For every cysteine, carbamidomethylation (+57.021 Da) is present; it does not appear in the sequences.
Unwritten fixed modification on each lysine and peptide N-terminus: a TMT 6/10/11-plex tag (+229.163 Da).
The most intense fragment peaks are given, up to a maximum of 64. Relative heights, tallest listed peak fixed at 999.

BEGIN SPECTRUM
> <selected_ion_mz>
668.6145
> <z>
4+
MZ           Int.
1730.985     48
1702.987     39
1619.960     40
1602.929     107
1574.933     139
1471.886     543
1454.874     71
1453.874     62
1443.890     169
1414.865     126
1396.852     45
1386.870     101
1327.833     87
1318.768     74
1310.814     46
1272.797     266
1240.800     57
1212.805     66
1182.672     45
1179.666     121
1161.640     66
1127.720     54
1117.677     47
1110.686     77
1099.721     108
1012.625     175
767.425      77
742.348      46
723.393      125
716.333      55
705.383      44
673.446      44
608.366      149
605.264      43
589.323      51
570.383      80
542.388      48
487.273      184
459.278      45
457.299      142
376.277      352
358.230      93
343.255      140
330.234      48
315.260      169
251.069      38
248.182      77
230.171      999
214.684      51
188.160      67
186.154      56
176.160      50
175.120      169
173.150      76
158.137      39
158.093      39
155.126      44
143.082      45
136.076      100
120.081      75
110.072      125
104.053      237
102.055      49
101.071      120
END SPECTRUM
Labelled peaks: y1 +K = 376.277; y3 +TM = 608.366; y4 +D = 723.393; y11++ = 716.333; b6 = 1127.720; b7 +I = 1240.800; b8 +S = 1327.833; b9 +S = 1414.865; b10 +G = 1471.886; b11 +M = 1602.929; b12 +Q = 1730.985; y4-H2O = 705.383; b6-NH3 = 1110.686; b8-NH3 = 1310.814; b9-H2O = 1396.852; b10-H2O = 1453.874; a6 = 1099.721; a7 = 1212.805; a9 = 1386.870; a10 = 1443.890; a11 = 1574.933; a12 = 1702.987; Imm-Q = 101.071; Imm-M = 104.053; intact tag = 230.171; b10-H2O M+1 = 1454.874
Candidate peptides:
  KGRPMVISSGMQSMDTMK 98%
Modifications: only the fixed ones
Molecular formula: C104[13C]12H202N27[15N]3O32S4
Theoretical neutral mass: 2670.4298 Da
Mass error: -0.3 ppm
Explained intensity: 56%
Bonds covered: 10 of 17
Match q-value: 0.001
Protein: N-acetylneuraminate-9-phosphate synthase (NANS, Q9NR45)
Position in protein: 149-166
Species: Homo sapiens
Order not shown by the fragments: K1-V6, S13-M14, T16-M17

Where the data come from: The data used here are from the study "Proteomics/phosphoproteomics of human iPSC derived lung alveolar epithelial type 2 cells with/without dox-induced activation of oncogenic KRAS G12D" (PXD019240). Material from Homo sapiens was analysed. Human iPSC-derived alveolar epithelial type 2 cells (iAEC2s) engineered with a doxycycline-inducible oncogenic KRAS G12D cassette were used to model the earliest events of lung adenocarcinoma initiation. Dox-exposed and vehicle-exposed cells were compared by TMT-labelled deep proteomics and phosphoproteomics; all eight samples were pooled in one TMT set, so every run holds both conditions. The sample: strain: iPSC line with NKX2-1 GFP and SFTPC tdTomato reporters; material: iPSC-derived alveolar epithelial type 2 cells; genotype: doxycycline-inducible KRAS G12D in AAVS1; extract: whole proteome; tmt mix: doxycycline vs vehicle. Peptides were generated by digestion with trypsin. Note that the instrument was Q Exactive HF-X. The peak lists were processed by MaxQuant, which moves fragments of known charge to their 1+ m/z.